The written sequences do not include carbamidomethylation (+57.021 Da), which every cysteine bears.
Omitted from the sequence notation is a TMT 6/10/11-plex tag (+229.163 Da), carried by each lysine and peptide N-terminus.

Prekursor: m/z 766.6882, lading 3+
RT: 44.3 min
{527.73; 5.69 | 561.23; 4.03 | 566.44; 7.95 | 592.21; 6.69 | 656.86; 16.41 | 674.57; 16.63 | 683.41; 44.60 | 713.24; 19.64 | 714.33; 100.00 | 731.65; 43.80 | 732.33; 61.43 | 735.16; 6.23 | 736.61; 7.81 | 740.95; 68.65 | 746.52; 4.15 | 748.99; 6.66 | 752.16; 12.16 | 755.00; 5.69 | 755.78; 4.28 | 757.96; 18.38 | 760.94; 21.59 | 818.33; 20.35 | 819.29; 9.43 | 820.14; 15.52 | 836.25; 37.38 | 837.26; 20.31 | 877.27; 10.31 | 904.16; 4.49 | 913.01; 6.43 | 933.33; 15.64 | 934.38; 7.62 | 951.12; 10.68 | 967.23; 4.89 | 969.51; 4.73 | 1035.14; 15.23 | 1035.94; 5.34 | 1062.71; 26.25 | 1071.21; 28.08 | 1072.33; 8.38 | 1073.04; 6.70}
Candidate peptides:
  PAYQEDREEDTCTIGER 99%
Mods: only the fixed ones | Formula: C91[13C]4H149N26[15N]O37S | Calculated mass: 2297.0433 Da | Mass error: -0.2 ppm | Cleavages seen: 8 of 16 | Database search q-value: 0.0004 | Observed mass: 2297.043 Da | Residues whose order the peaks leave open: P1-Y3, Q4-E5, R7-D10, C12-T13, G15-E16
Peak labels:
{527.73; 5.69 <unknown> | 561.23; 4.03 <b3> | 566.44; 7.95 <unknown> | 592.21; 6.69 <unknown> | 656.86; 16.41 <unknown> | 674.57; 16.63 <unknown> | 683.41; 44.60 <y11²⁺> | 713.24; 19.64 <unknown> | 714.33; 100.00 <unknown> | 731.65; 43.80 <unknown> | 732.33; 61.43 <b10²⁺> | 735.16; 6.23 <y6> | 736.61; 7.81 <unknown> | 740.95; 68.65 <y12²⁺> | 746.52; 4.15 <unknown> | 748.99; 6.66 <unknown> | 752.16; 12.16 <unknown> | 755.00; 5.69 <unknown> | 755.78; 4.28 <unknown> | 757.96; 18.38 <unknown> | 760.94; 21.59 <precursor-H2O³⁺> | 818.33; 20.35 <b5> | 819.29; 9.43 <b5 13C> | 820.14; 15.52 <unknown> | 836.25; 37.38 <y7> | 837.26; 20.31 <y7 13C> | 877.27; 10.31 <unknown> | 904.16; 4.49 <unknown> | 913.01; 6.43 <b13²⁺> | 933.33; 15.64 <b6> | 934.38; 7.62 <b6 13C> | 951.12; 10.68 <y15²⁺ or y8> | 967.23; 4.89 <unknown> | 969.51; 4.73 <b14²⁺> | 1035.14; 15.23 <unknown> | 1035.94; 5.34 <unknown> | 1062.71; 26.25 <b16²⁺> | 1071.21; 28.08 <unknown> | 1072.33; 8.38 <unknown> | 1073.04; 6.70 <unknown>}

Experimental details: Material from Mus musculus was analysed. Digestion enzyme: trypsin. Peptide fragmentation: CID. Fragments were measured at unit resolution, so match them within 0.5 m/z.